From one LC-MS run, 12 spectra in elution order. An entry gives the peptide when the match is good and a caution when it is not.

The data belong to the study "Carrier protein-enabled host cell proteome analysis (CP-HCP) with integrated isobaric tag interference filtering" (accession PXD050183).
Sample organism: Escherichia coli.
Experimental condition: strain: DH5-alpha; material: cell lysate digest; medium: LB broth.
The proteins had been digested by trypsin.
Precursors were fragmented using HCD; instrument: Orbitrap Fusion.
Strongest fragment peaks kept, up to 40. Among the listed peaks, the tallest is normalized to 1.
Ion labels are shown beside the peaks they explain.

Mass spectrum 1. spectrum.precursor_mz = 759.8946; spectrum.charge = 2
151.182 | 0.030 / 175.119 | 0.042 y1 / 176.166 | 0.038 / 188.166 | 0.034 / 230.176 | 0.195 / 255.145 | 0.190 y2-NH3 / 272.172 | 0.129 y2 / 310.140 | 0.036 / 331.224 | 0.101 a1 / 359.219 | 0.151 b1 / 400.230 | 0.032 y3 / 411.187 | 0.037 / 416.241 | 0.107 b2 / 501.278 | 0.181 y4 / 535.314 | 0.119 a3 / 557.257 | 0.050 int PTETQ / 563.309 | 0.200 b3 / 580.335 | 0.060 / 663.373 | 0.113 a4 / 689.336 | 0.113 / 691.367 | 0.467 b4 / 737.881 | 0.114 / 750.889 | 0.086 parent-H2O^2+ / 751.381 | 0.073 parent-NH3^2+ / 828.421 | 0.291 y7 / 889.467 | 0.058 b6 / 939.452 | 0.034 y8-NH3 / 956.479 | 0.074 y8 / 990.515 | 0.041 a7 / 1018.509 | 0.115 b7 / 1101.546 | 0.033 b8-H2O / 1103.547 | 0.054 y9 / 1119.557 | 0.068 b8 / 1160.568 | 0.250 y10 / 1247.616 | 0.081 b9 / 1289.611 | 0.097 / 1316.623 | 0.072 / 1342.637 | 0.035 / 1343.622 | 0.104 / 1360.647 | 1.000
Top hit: [TMT6plex]-EGFQPTETQPR [0.99]
Elemental formula: C63[13C]4H104N17[15N]O22
Share of listed intensity explained: 61%
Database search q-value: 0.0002

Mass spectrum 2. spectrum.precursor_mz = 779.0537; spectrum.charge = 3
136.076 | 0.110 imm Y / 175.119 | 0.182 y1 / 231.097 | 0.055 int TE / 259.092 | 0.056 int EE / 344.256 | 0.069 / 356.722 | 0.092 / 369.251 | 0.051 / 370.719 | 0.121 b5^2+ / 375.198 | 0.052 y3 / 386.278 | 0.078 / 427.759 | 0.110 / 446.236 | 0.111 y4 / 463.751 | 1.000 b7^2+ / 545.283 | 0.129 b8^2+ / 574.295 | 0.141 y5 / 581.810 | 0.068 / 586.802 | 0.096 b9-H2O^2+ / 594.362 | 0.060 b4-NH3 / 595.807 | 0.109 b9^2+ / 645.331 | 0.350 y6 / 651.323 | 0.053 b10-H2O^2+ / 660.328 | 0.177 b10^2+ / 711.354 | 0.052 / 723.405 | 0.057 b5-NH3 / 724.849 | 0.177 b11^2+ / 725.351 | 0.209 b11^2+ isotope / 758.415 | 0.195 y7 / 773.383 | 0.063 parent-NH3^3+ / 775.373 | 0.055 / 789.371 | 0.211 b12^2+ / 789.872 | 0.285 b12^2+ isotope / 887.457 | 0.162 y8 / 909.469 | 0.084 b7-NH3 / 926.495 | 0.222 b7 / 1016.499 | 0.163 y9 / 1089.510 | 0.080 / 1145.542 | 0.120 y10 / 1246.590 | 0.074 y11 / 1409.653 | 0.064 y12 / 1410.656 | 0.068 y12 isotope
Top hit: [TMT6plex]-RPGAEADYTEEEIAQAAER [0.99]
Elemental formula: C95[13C]4H156N27[15N]O37
Share of listed intensity explained: 88%
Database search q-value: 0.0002

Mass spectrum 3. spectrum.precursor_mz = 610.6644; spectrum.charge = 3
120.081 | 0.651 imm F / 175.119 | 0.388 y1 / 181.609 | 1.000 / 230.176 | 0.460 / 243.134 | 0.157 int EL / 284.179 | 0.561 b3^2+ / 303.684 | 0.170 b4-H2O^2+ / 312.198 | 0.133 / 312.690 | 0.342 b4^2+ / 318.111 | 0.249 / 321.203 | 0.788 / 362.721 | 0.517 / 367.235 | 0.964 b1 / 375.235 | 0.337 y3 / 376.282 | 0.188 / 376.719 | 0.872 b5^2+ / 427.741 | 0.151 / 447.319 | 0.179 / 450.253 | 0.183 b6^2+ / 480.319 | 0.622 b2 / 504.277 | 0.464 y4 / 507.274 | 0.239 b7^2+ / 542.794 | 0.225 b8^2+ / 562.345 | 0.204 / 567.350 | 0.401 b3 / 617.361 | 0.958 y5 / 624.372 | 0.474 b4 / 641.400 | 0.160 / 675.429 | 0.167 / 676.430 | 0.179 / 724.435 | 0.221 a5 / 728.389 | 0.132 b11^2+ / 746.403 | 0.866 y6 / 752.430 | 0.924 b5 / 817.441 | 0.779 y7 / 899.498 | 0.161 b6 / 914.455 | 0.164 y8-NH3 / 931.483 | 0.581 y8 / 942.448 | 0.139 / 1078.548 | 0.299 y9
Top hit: [TMT6plex]-HISGQFNAELESIR [0.99]
Elemental formula: C77[13C]4H129N22[15N]O25
Share of listed intensity explained: 73%
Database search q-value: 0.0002

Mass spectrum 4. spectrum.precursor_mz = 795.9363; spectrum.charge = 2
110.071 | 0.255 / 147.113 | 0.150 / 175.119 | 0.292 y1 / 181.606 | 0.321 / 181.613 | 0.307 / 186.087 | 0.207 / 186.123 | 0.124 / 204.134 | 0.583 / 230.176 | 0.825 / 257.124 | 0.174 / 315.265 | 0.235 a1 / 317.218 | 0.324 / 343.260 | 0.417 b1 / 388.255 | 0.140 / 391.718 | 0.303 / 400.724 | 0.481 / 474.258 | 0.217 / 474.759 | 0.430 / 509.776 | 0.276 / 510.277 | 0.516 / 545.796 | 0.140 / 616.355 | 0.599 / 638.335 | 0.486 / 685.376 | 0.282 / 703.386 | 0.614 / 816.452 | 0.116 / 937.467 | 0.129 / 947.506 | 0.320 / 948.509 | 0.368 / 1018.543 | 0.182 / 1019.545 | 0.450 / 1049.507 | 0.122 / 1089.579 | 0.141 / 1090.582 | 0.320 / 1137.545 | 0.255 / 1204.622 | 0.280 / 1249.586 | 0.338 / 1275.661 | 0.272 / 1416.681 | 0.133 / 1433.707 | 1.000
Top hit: [TMT6plex]-LAENASLEEMVR [0.60]; alternatively [TMT6plex]-IITMSNELGNNR [0.15]

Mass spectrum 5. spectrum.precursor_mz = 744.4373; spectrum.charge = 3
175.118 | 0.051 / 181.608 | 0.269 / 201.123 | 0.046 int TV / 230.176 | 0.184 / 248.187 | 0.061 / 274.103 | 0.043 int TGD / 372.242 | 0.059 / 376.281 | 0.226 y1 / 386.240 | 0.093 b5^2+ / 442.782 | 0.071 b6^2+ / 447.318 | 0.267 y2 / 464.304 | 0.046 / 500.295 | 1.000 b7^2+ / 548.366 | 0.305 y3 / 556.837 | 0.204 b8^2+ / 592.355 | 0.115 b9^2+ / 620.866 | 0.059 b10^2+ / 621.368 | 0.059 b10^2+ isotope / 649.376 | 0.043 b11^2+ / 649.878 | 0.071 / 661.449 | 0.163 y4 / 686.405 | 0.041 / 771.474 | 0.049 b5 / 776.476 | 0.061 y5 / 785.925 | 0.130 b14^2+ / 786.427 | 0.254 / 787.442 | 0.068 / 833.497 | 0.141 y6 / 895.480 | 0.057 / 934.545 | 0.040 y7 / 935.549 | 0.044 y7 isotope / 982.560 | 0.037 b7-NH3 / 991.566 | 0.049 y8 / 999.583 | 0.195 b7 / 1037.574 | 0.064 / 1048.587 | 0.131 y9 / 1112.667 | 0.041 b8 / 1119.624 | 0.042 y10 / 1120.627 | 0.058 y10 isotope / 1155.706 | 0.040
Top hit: [TMT6plex]-RGQTVLDLAGGTGDLTAK[TMT6plex] [0.99]
Elemental formula: C90[13C]8H169N25[15N]2O31
Share of listed intensity explained: 75%
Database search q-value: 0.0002

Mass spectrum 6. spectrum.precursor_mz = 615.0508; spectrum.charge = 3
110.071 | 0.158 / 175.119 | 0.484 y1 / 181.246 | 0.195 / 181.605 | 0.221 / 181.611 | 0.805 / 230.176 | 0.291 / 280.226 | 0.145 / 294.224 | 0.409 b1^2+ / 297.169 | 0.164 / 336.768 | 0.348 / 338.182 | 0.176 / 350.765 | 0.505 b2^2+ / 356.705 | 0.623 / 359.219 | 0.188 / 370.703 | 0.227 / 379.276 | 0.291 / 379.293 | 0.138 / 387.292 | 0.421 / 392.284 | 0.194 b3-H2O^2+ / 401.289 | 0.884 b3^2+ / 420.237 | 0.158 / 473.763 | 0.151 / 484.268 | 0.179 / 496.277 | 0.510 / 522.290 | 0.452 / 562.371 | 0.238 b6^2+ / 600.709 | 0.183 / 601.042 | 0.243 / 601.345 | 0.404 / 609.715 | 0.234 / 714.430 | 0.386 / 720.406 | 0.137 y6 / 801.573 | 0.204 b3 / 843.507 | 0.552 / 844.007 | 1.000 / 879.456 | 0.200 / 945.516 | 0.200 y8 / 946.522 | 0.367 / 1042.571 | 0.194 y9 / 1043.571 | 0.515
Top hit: [TMT6plex]-K[TMT6plex]LTPPQISTLMR [0.99]
Elemental formula: C77[13C]8H149N19[15N]2O21S
Share of listed intensity explained: 26%
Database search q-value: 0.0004

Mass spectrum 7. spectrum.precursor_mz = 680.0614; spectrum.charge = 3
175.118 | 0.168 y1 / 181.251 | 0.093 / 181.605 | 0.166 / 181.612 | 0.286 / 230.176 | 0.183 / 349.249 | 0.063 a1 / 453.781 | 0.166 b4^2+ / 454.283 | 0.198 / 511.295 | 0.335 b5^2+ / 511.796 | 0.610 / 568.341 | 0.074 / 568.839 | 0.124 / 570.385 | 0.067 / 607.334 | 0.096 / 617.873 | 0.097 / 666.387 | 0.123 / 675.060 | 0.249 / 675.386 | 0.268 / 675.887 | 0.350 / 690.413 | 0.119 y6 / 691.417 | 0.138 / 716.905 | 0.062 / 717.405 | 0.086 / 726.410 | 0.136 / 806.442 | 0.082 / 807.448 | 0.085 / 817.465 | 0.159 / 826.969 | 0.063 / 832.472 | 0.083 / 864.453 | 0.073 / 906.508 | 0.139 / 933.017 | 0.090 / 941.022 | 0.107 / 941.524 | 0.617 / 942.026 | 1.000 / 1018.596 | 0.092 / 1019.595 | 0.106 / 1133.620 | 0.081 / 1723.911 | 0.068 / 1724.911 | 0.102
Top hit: [TMT6plex]-FK[TMT6plex]GDDIVDTVTLTR [0.90]
Elemental formula: C85[13C]8H154N20[15N]2O28
Share of listed intensity explained: 12%
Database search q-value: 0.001

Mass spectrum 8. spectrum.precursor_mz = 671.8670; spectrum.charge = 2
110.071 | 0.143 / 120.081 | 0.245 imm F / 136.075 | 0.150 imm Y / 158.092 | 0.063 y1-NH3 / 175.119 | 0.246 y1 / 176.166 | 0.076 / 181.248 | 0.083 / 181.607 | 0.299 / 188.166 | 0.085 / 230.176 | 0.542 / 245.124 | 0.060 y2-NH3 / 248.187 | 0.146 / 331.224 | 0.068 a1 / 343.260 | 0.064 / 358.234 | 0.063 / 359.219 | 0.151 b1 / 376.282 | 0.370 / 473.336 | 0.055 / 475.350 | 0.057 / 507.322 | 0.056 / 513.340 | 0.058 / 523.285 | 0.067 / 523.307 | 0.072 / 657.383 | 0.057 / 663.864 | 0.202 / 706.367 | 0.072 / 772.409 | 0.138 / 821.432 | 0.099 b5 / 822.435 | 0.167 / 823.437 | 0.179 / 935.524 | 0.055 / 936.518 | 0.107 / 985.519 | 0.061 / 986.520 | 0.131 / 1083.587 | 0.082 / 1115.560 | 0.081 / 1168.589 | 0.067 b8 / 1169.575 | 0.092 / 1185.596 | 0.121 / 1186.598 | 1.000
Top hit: [TMT6plex]-EYLGELFSR [0.90]
Elemental formula: C59[13C]4H96N13[15N]O18
Share of listed intensity explained: 19%
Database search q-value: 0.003

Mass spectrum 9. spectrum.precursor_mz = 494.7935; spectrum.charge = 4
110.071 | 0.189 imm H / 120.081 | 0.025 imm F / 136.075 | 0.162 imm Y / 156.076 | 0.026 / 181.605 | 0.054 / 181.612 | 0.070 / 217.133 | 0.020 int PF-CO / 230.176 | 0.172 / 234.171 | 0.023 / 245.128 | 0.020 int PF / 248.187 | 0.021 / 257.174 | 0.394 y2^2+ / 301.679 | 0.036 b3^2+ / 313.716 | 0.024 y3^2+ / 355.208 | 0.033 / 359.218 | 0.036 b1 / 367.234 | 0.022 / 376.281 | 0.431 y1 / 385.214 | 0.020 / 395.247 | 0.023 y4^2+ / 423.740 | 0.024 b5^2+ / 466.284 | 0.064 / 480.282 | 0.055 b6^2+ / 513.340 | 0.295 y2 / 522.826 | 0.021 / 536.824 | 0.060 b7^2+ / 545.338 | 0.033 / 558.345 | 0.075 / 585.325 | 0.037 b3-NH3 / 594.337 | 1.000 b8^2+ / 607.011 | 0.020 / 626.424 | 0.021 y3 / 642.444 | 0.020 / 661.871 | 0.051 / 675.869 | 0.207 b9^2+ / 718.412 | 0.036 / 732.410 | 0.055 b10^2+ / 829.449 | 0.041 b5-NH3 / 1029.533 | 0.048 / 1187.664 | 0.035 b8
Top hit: [TMT6plex]-ESRPFILDYLHK[TMT6plex] [0.99]
Elemental formula: C87[13C]8H148N20[15N]2O23
Share of listed intensity explained: 80%
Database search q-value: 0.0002

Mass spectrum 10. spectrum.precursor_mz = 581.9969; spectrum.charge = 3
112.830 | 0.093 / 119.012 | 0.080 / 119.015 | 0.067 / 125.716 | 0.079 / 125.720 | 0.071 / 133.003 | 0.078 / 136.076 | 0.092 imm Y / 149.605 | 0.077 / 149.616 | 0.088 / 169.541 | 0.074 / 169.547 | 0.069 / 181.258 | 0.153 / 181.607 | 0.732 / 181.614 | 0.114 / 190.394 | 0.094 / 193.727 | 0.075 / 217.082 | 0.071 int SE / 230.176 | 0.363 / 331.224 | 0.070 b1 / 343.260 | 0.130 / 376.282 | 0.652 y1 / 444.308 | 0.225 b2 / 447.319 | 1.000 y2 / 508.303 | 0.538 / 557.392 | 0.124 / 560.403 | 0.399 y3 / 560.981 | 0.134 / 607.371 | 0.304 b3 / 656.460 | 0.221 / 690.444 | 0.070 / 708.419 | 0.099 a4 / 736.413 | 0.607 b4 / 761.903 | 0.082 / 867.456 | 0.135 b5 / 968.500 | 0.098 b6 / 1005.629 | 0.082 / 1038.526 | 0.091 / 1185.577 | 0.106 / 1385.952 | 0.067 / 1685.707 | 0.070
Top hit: [TMT6plex]-TIYEMTSELAK[TMT6plex] [0.99]
Elemental formula: C72[13C]8H132N14[15N]2O24S
Share of listed intensity explained: 48%
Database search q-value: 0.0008

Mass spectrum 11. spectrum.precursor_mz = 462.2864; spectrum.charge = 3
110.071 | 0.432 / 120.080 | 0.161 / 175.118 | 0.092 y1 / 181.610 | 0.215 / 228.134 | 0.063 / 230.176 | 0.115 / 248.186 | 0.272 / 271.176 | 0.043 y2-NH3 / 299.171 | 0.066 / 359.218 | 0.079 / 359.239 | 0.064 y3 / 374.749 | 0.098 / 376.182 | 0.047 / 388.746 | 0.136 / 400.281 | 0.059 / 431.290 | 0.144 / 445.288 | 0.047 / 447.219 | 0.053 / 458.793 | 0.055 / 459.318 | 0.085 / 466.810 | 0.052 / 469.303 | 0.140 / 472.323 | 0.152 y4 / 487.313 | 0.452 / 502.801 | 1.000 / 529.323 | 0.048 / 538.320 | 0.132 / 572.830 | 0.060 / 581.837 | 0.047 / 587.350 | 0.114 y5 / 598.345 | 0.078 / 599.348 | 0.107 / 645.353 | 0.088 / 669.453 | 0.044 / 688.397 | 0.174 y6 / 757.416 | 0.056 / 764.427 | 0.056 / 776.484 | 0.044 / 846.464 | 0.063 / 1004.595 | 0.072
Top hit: [TMT6plex]-IGSPITDLALR [0.99]
Elemental formula: C59[13C]4H110N15[15N]O18
Share of listed intensity explained: 12%
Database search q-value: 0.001

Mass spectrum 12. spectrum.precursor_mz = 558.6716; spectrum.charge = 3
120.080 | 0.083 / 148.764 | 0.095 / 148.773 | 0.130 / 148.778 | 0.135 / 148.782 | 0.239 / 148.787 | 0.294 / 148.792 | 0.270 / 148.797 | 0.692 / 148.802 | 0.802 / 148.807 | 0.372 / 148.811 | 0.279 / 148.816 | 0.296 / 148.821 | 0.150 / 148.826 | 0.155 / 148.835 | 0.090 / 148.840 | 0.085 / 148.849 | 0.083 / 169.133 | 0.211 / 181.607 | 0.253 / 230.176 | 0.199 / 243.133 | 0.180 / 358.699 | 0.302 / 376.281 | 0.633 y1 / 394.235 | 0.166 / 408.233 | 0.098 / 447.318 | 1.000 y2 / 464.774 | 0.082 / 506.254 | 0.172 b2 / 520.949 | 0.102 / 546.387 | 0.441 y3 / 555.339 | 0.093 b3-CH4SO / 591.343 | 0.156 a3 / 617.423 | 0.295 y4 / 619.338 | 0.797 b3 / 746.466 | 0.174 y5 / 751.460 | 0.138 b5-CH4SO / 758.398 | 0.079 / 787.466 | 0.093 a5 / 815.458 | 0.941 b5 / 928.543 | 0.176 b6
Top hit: [TMT6plex]-EM[Oxidation]LPVLEAVAK[TMT6plex] [0.99]
Elemental formula: C70[13C]8H134N14[15N]2O21S
Share of listed intensity explained: 46%
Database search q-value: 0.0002